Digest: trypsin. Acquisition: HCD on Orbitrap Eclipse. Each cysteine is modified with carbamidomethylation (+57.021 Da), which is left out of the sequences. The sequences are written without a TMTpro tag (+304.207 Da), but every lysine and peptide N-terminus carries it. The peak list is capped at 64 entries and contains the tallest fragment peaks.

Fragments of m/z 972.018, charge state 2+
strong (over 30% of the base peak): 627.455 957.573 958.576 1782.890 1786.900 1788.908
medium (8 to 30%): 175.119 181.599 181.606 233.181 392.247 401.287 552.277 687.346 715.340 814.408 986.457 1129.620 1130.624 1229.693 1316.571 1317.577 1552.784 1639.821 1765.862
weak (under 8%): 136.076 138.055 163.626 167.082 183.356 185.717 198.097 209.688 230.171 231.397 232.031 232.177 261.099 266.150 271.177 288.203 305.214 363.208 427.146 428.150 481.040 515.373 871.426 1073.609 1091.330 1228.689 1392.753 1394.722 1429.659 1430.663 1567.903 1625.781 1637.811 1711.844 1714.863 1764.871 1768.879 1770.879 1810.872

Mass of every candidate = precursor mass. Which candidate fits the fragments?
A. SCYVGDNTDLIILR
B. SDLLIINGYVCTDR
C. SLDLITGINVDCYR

Answer: A
How many b and y ions match? 15 for A, 3 for B and 3 for C.

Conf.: 99%
Labelled peaks:
* 136.076 = immonium Y
* 175.119 = y(1)
* 271.177 = y(2)-NH3
* 288.203 = y(2)
* 305.214 = tag ion
* 392.247 = b(1)
* 401.287 = y(3)
* 552.277 = b(2)
* 627.455 = y(5)
* 687.346 = a(3)
* 715.340 = b(3)
* 814.408 = b(4)
* 871.426 = b(5)
* 957.573 = y(8)
* 986.457 = b(6)
* 1129.620 = y(10)
* 1228.689 = y(11)
* 1316.571 = b(9)
* 1429.659 = b(10)
* 1430.663 = b(10) M+1
* 1637.811 = b(12)-H2O